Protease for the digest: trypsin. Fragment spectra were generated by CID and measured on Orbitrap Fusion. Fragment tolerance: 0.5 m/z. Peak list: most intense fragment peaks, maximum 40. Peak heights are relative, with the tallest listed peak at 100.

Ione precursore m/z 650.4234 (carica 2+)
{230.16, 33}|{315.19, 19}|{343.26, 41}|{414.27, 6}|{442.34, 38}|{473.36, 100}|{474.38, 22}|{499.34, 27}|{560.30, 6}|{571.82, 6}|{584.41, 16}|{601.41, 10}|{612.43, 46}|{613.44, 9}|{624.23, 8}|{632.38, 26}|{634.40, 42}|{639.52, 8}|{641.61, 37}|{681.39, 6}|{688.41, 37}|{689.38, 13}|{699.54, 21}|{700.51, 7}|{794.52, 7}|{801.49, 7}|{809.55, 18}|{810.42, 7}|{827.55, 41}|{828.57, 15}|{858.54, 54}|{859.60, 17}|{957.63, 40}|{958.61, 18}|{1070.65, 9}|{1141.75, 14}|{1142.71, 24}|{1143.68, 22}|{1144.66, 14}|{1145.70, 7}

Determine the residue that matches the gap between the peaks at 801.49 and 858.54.
The distance between the peaks is 57.05, which fits the residue mass of glycine (G), 57.02.

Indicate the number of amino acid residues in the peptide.
Peptide length = 8 residues.

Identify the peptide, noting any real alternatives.
[TMT6plex]-LVGISQPK[TMT6plex]
Match confidence: 0.99

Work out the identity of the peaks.
473.36 y2+, 601.41 y3+, 688.41 y4+, 801.49 y5+, 858.54 y6+, 957.63 y7+, 343.26 b1+, 442.34 b2+, 499.34 b3+, 612.43 b4+, 699.54 b5+, 827.55 b6+, 681.39 b5-H2O+, 809.55 b6-H2O+, 315.19 a1+, 414.27 a2+, 584.41 y3-NH3+ or a4+, 641.61 prec-H2O++, 474.38 y2+ M+1, 613.44 b4+ M+1, 689.38 y4+ M+1, 700.51 b5+ M+1, 828.57 b6+ M+1, 859.60 y6+ M+1, 958.61 y7+ M+1

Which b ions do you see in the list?
b1, b2, b3, b4, b5 and b6.